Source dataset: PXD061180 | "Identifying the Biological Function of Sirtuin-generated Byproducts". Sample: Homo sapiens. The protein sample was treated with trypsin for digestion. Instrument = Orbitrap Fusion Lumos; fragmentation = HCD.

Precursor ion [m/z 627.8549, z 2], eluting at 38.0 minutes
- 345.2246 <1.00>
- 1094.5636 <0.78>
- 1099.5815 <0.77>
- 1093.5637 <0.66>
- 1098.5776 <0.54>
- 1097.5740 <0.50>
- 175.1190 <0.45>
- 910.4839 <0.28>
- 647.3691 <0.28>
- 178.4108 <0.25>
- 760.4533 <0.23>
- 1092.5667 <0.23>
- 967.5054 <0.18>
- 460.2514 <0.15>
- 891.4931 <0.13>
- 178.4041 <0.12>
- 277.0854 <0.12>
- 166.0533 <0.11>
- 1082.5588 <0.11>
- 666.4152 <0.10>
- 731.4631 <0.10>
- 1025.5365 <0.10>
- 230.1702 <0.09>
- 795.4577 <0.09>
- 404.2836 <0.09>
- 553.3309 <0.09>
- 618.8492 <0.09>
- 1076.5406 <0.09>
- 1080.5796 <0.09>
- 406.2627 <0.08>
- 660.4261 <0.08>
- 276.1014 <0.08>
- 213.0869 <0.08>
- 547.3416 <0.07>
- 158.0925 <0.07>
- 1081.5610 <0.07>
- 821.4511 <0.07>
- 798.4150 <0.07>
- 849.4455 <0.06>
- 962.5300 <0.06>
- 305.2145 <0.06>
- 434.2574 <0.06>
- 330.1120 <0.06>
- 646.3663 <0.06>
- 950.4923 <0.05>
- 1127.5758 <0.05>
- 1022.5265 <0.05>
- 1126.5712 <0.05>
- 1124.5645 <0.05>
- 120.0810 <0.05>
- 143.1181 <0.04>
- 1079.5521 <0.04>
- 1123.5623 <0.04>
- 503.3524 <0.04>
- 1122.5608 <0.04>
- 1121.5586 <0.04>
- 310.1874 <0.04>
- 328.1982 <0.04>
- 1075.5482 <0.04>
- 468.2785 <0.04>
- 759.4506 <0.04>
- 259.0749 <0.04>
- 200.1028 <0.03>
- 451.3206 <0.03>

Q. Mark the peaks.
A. 175.1190: y1; 345.2246: y3; 460.2514: y4; 849.4455: y7; 406.2627: b1; 553.3309: b2; 666.4152: b3; 795.4577: b4; 910.4839: b5; 967.5054: b6; 158.0925: y1-NH3; 328.1982: y3-NH3; 618.8492: precursor-H2O++; 120.0810: immonium F; 305.2145: whole tag

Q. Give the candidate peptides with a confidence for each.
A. (tmtpro)-TFLEDGIR
Confidence in the match: high
Not ruled out: none close

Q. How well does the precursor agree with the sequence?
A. Taking 627.8543 as the calculated m/z, the error equals +1.0 ppm.

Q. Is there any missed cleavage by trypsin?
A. No, none.